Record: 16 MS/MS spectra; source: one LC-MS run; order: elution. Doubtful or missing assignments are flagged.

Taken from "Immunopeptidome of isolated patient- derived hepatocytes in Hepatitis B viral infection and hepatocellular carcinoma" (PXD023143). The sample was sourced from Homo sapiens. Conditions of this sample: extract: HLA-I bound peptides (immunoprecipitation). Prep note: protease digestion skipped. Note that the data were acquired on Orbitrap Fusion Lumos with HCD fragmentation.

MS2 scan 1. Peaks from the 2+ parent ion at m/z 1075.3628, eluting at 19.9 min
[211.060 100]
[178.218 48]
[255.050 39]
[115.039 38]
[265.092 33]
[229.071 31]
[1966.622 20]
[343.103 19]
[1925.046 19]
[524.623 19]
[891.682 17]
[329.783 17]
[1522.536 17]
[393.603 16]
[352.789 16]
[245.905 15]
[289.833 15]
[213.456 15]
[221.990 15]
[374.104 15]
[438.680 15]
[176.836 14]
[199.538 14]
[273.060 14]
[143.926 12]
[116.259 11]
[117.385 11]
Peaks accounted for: none made
Best candidate: no peptide assigned

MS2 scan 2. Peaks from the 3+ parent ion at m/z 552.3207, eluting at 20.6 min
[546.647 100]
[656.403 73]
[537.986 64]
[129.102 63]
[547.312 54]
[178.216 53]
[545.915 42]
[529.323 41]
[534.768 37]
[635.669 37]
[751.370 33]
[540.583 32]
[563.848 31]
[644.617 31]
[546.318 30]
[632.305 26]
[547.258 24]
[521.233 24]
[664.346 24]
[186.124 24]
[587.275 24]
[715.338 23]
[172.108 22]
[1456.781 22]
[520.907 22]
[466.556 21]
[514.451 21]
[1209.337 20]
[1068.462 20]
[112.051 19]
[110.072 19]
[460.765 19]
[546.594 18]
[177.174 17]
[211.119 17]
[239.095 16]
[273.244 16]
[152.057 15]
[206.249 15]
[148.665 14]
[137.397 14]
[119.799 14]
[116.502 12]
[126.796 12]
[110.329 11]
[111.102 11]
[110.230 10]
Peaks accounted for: none made
Best candidate: unidentified

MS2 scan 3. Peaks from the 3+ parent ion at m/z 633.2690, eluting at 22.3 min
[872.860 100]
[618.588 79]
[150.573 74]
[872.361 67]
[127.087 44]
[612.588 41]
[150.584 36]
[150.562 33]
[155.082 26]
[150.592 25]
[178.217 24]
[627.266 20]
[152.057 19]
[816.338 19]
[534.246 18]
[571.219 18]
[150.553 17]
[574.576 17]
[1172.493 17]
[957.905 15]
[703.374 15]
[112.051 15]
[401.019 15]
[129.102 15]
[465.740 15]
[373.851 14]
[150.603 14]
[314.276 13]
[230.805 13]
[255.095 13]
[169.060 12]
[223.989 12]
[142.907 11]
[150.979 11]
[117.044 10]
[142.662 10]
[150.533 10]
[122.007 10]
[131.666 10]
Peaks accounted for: none made
Best candidate: no peptide assigned

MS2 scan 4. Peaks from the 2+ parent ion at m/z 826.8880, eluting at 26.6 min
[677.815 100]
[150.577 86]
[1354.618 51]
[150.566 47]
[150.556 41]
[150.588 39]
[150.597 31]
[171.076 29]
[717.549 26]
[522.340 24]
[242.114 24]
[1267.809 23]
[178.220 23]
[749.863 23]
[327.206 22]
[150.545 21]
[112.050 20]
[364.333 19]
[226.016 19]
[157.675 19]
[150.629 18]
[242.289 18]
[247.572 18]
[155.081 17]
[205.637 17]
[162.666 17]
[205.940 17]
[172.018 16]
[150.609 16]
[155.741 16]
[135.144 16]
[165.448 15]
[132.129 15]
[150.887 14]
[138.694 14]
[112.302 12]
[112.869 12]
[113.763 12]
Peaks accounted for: none made
Best candidate: no confident match

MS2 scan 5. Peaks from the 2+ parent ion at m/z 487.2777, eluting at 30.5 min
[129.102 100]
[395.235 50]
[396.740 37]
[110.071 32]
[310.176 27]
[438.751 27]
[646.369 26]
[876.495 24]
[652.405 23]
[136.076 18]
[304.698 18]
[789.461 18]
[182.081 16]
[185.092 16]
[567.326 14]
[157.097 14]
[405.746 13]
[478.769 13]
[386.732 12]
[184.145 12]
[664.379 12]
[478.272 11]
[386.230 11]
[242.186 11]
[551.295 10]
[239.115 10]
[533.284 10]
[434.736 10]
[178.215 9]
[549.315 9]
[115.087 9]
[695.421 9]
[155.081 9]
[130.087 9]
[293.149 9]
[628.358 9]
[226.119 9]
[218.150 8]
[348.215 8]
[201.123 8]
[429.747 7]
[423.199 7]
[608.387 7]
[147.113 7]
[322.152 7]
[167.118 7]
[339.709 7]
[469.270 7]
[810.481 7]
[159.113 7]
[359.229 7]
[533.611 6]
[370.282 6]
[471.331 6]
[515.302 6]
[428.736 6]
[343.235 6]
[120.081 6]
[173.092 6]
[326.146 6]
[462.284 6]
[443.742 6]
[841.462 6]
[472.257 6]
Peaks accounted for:
182.081	y1 +Y
310.176	y2 +K
652.405	y5 +TKI
789.461	y6 +H
395.235	y6^2
876.495	y7 +S
438.751	y7^2
185.092	b2 +PS
322.152	b3 +H
423.199	b4 +T
551.295	b5 +K
664.379	b6 +I
396.740	b7^2 +K
293.149	y2-NH3
386.230	y6-H2O^2
429.747	y7-H2O^2
533.284	b5-H2O
646.369	b6-H2O
157.097	a2
478.272	prec-H2O^2
478.769	prec-NH3^2
239.115	HT internal
242.186	KI internal
326.146	SHT internal
343.235	TKI internal
370.282	KIK internal
471.331	TKIK internal
110.071	imm(H)
136.076	imm(Y)
Best candidate: PSHTKIKY (very likely, 95%)
Elemental formula: C45H72N12O12 | Error: +1.6 ppm | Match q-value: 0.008 | Species: Homo sapiens

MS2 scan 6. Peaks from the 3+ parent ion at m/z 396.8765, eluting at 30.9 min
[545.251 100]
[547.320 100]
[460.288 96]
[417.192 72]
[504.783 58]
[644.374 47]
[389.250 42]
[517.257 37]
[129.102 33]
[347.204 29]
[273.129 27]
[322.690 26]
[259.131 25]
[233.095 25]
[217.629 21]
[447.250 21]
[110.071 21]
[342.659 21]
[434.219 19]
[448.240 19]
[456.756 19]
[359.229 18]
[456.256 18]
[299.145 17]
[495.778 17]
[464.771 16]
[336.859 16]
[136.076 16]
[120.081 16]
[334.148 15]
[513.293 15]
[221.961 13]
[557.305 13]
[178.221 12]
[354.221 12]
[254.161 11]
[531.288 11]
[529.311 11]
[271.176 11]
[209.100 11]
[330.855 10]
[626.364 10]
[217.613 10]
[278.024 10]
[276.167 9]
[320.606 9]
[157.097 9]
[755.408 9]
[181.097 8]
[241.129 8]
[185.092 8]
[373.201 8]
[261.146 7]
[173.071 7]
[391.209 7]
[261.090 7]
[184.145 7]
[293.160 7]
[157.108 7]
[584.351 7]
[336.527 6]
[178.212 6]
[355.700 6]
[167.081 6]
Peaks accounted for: none made
Best candidate: unassigned

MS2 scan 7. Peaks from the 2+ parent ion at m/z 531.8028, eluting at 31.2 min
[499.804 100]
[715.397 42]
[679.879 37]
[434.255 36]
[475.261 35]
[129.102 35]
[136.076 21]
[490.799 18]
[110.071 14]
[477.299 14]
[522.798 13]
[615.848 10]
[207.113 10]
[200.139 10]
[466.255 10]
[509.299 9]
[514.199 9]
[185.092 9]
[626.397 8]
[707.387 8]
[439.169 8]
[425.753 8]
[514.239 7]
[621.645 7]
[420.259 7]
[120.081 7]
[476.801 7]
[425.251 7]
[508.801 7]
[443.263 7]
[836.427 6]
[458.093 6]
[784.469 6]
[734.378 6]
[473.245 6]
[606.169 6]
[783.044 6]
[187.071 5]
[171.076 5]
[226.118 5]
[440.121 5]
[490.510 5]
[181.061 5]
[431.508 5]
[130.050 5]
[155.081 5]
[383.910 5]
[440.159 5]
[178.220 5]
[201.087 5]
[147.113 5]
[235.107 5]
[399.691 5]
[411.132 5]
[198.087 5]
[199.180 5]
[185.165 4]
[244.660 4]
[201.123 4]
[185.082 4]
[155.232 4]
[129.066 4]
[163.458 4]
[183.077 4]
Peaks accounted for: none made
Best candidate: unidentified

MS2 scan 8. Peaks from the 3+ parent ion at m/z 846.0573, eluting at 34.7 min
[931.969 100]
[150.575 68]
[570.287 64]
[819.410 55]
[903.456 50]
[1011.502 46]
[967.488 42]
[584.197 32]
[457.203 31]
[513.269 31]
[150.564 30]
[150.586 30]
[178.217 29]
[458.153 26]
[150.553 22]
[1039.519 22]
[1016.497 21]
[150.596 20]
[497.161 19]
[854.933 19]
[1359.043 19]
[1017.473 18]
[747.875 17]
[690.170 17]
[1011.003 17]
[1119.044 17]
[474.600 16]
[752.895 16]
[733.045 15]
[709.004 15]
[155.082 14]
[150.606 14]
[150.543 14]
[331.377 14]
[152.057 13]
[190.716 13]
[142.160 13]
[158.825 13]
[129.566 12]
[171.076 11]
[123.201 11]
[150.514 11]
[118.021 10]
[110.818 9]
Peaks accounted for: none made
Best candidate: no confident match

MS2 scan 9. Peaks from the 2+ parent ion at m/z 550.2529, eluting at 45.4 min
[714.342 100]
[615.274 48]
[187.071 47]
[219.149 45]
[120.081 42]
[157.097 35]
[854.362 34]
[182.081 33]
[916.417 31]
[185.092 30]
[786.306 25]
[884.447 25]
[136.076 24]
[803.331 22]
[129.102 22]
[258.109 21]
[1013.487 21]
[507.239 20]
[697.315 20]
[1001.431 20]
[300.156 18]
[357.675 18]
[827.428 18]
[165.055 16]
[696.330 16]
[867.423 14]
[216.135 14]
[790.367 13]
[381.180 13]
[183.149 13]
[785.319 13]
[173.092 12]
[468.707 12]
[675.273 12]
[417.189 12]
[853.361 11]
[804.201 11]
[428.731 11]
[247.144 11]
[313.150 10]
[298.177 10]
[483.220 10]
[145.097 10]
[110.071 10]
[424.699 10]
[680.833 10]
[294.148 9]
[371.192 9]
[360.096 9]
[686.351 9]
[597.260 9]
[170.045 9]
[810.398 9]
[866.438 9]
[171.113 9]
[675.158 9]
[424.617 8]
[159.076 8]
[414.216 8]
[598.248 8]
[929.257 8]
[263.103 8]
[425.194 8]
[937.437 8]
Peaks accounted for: none made
Best candidate: no peptide assigned

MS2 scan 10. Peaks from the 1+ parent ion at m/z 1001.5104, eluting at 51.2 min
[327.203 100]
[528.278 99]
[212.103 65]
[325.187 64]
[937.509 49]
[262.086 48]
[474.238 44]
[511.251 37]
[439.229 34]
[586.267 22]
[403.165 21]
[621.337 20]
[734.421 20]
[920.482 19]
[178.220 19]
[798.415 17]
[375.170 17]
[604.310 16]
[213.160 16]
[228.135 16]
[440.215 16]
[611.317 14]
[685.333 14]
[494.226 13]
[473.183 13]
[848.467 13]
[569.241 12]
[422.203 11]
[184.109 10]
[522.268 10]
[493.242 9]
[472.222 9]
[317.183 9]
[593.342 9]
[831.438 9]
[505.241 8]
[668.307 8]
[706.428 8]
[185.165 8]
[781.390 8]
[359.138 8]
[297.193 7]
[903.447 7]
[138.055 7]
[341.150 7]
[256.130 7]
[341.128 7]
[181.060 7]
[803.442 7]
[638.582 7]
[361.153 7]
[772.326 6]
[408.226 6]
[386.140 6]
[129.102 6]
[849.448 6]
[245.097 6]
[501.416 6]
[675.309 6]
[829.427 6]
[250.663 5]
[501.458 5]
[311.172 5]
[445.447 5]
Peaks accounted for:
317.183	y3 +LNA
528.278	y5 +PN
675.309	y6 +M(ox)
213.160	b2 +VL
327.203	b3 +N
474.238	b4 +M(ox)
685.333	b6 +PN
798.415	b7 +L
511.251	y5-NH3
611.317	y6-CH4SO
772.326	y7-NH3
621.337	b6-CH4SO
668.307	b6-NH3
734.421	b7-CH4SO
781.390	b7-NH3
848.467	b8-CH4SO
185.165	a2
937.509	prec-CH4SO
325.187	PNL internal
359.138	NM(ox)P internal
375.170	LNM(ox) internal
439.229	PNLN internal
472.222	LNM(ox)P internal
473.183	NM(ox)PN internal
Best candidate: VLNM(ox)PNLNA (very likely, 95%)
Elemental formula: C42H72N12O14S | Error: +2.0 ppm | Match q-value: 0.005 | Species: Staphylococcus aureus

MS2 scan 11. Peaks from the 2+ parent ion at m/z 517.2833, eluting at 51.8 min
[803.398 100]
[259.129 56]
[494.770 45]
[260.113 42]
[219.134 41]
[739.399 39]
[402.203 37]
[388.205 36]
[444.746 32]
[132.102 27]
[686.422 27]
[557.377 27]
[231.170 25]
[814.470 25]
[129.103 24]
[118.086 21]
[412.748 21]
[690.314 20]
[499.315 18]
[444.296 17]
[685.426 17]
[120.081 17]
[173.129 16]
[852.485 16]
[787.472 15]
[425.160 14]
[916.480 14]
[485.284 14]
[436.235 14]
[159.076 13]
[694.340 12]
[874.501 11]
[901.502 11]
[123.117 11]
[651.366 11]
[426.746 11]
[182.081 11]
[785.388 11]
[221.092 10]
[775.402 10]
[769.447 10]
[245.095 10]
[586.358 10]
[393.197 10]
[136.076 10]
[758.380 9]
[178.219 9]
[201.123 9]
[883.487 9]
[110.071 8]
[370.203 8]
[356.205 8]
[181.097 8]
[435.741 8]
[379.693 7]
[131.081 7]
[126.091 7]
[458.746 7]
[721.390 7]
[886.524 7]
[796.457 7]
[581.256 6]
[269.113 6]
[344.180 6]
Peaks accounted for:
118.086	y1 +V
231.170	y2 +I
886.524	y8
245.095	b2 +M(ox)P
690.314	b6
803.398	b7 +L
402.203	b7^2
916.480	b8 +I
458.746	b8^2
181.097	b2-CH4SO
739.399	b7-CH4SO
785.388	b7-H2O
393.197	b7-H2O^2
852.485	b8-CH4SO
775.402	a7
485.284	prec-CH4SO^2
344.180	TEL internal
Best candidate: M(ox)PSKTELIV (likely, 80%)

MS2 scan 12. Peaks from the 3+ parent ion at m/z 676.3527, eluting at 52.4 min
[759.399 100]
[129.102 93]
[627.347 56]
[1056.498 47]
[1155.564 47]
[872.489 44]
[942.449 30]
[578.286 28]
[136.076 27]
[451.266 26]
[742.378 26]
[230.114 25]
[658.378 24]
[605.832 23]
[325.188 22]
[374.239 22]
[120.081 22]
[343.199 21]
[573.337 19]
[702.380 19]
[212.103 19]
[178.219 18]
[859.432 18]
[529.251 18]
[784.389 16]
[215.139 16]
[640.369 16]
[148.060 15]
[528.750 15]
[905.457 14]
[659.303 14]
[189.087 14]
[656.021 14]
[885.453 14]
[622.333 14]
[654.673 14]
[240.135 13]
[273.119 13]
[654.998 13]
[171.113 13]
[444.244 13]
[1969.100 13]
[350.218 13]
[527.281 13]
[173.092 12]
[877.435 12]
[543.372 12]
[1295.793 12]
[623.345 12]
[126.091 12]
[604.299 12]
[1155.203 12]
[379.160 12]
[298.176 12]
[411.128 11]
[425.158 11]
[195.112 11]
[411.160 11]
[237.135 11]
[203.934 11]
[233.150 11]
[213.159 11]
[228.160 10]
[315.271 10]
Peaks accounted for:
374.239	y3 +KLN
573.337	y5 +AQ
702.380	y6 +E
759.399	y7 +G
872.489	y8 +L
622.333	y12^2
784.389	b7
942.449	b9 +SA
1056.498	b10 +N
528.750	b10^2
1155.564	b11 +V
578.286	b11^2
742.378	y7-NH3
273.119	SAN internal
529.251	b10^2 M+1
Best candidate: LKDDPSQSANVLGEAQKLN (very likely, 90%)
Elemental formula: C85H143N25O32 | Error: +1.6 ppm | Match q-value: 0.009 | Species: Staphylococcus aureus

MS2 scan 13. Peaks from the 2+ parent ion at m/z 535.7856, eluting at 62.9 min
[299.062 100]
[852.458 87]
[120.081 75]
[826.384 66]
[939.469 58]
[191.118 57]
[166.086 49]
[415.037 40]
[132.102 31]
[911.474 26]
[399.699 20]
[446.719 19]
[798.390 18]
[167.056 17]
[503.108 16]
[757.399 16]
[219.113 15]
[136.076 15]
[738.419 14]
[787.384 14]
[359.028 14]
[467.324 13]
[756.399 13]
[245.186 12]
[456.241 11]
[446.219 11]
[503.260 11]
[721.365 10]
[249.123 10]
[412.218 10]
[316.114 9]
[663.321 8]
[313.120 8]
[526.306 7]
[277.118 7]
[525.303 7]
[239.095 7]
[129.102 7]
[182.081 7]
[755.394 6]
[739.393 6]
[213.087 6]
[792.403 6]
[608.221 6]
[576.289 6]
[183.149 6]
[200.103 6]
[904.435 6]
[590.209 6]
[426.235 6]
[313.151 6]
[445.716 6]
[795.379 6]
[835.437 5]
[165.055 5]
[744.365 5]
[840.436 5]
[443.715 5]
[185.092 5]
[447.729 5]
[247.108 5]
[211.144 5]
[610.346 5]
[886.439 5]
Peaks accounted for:
132.102	y1 +I
245.186	y2 +L
738.419	y6
852.458	y7 +N
219.113	b2 +AF
576.289	b5 +NSR
663.321	b6 +S
826.384	b7 +Y
939.469	b8 +L
835.437	y7-NH3
191.118	a2
798.390	a7
911.474	a8
120.081	imm(F)
136.076	imm(Y)
Best candidate: AFNSRSYLI (very likely, 85%) / AFNRSSYLI (long shot, 5%)
More than one sequence is compatible with the scan.
Elemental formula: C49H75N13O14 | Error: +0.9 ppm | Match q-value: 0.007 | Species: Homo sapiens

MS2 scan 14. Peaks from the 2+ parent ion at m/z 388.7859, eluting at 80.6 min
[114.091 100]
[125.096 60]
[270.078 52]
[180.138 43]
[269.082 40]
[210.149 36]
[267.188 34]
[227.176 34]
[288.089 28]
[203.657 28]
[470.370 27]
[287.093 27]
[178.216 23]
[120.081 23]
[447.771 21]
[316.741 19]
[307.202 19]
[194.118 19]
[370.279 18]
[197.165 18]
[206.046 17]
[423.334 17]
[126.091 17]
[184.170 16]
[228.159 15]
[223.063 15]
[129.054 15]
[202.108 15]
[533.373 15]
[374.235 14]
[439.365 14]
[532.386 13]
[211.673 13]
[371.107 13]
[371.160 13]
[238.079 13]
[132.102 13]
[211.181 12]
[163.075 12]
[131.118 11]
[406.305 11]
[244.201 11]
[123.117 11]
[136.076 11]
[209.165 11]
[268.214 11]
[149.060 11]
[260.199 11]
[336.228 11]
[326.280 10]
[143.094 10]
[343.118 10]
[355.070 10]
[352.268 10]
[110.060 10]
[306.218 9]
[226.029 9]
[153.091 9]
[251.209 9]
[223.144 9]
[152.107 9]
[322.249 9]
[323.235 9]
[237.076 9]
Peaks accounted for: none made
Best candidate: unassigned

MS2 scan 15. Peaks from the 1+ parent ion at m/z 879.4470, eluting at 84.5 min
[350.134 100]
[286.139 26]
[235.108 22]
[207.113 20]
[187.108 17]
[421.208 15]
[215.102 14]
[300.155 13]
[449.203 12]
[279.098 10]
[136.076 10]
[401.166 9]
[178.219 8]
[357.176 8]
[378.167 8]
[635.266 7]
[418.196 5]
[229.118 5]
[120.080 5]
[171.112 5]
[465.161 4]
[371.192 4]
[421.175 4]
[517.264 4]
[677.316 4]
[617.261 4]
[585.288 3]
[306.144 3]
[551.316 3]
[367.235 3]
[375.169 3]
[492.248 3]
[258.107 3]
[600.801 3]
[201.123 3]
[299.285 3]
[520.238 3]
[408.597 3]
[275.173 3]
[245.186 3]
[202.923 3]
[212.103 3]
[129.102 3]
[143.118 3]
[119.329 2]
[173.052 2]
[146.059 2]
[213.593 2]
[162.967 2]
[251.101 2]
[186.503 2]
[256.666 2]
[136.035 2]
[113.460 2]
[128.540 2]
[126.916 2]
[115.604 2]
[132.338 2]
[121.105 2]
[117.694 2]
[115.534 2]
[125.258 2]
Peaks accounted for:
245.186	y2 +LL
235.108	b2 +AY
350.134	b3 +D
449.203	b4 +V
520.238	b5 +A
635.266	b6 +D
617.261	b6-H2O
207.113	a2
421.208	a4
492.248	a5
143.118	VA-CO internal
171.112	VA internal
187.108	DV-CO internal
201.123	DL-CO internal
215.102	DV internal
229.118	DL internal
251.101	YD-CO internal
279.098	YD internal
286.139	DVA internal
300.155	ADL internal
378.167	YDV internal
401.166	DVAD internal
136.076	imm(Y)
Best candidate: AYDVADLL (very likely, 85%)
Elemental formula: C40H62N8O14 | Error: +1.3 ppm | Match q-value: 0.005 | Species: Homo sapiens

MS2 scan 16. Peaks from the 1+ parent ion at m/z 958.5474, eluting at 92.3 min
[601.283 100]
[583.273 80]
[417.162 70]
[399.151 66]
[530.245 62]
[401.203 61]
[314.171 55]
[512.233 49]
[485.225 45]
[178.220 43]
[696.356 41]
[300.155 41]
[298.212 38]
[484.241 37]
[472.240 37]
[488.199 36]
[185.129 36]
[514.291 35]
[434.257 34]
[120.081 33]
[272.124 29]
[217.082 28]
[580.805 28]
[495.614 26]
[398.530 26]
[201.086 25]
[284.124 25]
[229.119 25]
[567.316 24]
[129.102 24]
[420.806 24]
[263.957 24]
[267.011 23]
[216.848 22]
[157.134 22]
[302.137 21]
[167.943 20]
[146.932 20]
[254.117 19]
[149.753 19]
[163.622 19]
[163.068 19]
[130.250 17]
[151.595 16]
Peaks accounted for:
201.086	b2 +EA
302.137	b3 +T
417.162	b4 +D
530.245	b5 +I
601.283	b6 +A
399.151	b4-H2O
512.233	b5-H2O
583.273	b6-H2O
696.356	b7-H2O
298.212	IAL internal
300.155	DIA internal
401.203	ATDI internal
Best candidate: EATDIALLL (very likely, 90%)
Elemental formula: C43H75N9O15 | Error: +1.9 ppm | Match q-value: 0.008 | Species: Homo sapiens